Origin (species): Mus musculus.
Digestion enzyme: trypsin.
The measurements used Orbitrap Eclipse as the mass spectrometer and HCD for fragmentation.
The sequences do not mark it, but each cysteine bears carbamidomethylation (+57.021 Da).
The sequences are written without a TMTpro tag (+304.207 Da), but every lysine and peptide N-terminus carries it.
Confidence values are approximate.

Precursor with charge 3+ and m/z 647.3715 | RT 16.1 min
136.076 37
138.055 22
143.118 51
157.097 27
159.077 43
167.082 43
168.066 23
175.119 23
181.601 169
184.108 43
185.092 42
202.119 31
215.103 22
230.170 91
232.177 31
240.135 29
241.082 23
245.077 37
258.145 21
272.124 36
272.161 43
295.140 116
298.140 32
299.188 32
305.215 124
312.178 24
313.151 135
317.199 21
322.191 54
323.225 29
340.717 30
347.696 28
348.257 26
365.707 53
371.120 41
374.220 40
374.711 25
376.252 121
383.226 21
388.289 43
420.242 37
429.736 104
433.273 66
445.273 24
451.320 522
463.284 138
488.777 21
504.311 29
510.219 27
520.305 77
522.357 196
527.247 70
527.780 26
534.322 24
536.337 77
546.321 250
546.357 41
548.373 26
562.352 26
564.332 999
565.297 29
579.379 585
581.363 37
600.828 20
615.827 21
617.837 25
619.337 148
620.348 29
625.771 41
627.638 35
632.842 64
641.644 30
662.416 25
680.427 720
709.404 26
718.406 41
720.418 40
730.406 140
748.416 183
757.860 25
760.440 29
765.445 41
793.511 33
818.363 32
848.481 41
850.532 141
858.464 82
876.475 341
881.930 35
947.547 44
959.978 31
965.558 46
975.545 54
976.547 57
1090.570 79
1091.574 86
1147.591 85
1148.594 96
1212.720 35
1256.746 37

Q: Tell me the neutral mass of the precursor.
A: 1939.093 Da, where the mass equals 3 times (m/z − 1.00728).

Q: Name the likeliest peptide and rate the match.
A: ASTPSQVN[+0.9840]GITGAK (very high, 99%)

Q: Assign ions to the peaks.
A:
PS-CO internal: 157.097
TG internal: 159.077
PS-H2O internal: 167.082
PS internal: 185.092
VN[+0.9840] internal: 215.103
VN[+0.9840]G internal: 272.124
GIT internal: 272.161
PSQ-H2O internal: 295.140
intact tag: 305.215
PSQ internal: 313.151
y4²⁺: 340.717
a1: 348.257
b1: 376.252
b2-H2O: 445.273
y1: 451.320
b2: 463.284
y2: 522.357
PSQVN[+0.9840] internal: 527.247
a3: 536.337
b3-H2O: 546.321
y3-NH3: 562.352
b3: 564.332
y3: 579.379
y4-H2O: 662.416
y4: 680.427
a5: 720.418
b5-H2O: 730.406
b5: 748.416
y5: 793.511
a6: 848.481
y6: 850.532
b6-H2O: 858.464
b6: 876.475
y7-H2O: 947.547
y7: 965.558
b7: 975.545
b7 iso1: 976.547
b8: 1090.570
b8 iso1: 1091.574
b9: 1147.591
b9 iso1: 1148.594

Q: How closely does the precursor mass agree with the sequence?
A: The calculated m/z equals 647.3697; accordingly, the error equals +2.8 ppm.

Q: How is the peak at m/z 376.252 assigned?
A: m/z 376.252 represents b1, namely the first residue (A), charge 1+.

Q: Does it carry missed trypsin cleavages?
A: None were missed.